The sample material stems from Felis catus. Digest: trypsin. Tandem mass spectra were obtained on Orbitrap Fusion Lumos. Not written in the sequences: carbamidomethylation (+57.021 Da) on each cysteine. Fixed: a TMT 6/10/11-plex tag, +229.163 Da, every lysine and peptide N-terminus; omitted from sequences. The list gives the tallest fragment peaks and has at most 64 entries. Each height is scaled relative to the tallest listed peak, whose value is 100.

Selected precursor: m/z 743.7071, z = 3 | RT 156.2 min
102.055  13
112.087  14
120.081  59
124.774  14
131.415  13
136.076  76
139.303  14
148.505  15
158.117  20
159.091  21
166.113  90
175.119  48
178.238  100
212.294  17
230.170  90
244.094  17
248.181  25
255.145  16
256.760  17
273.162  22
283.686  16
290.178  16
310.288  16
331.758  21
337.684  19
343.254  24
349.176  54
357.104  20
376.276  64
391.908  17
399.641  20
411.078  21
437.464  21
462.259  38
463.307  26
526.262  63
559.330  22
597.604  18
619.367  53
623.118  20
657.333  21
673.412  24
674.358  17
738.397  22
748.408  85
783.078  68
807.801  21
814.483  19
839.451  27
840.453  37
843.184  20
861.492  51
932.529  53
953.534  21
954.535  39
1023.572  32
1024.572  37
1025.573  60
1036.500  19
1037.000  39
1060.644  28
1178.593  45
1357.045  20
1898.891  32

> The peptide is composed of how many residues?
16 residues.

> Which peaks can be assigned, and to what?
ion	m/z
y1	175.119
y2++	166.113
y4++	273.162
y5	674.358
y5++	337.684
y8++	526.262
b1	343.254
b3	619.367
b4	748.408
b5	861.492
b6	932.529
b8	1178.593
b14	1898.891
y5-NH3	657.333
imm. E	102.055
imm. R-NH3	112.087
imm. F	120.081
imm. Y	136.076
tag ion	230.170

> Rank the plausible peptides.
  LFEELAMDVYDEVDRR | 99%

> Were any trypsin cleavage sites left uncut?
Count: 1. Location: after R15.

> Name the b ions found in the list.
b1, b3, b4, b5, b6, b8 and b14.

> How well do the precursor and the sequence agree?
The deviation from the calculated m/z of 743.7068 is +0.4 ppm.